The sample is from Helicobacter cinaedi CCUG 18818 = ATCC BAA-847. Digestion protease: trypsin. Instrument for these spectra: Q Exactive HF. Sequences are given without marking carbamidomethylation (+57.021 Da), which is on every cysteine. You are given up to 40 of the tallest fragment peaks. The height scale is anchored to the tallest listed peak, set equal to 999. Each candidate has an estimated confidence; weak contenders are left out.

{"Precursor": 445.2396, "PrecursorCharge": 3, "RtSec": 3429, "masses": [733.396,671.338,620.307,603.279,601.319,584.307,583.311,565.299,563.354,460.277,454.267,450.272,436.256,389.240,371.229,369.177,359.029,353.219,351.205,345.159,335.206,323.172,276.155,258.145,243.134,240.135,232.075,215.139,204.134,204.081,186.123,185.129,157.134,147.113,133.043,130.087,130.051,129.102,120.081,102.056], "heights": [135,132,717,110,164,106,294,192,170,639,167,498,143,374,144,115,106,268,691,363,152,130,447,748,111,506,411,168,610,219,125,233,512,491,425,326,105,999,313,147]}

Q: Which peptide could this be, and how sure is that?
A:
#1 EKITELCAIEK (confident, 99%)

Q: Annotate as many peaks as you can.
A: y1-H2O (129.102); b2 (258.145); y5 (620.307); y4 (460.277); b2-H2O (240.135); y1 (147.113); y2 (276.155); Imm-C(cam) (133.043); int CA (232.075); y3 (389.240); int LCA (345.159); y1-NH3 (130.087); b5-H2O (583.311); b3-H2O (353.219); int CA-CO (204.081); int IT (215.139); b4-H2O (454.267); b5 (601.319); a1 (102.056); b3 (371.229); y6 (733.396); int EL (243.134); y5-NH3 (603.279)
Probable co-eluting peptide: ALKENDTIVFGK (3+), giving b2 (185.129); y2 (204.134); y3 (351.205); y4 (450.272); y5 (563.354); b6 (671.338)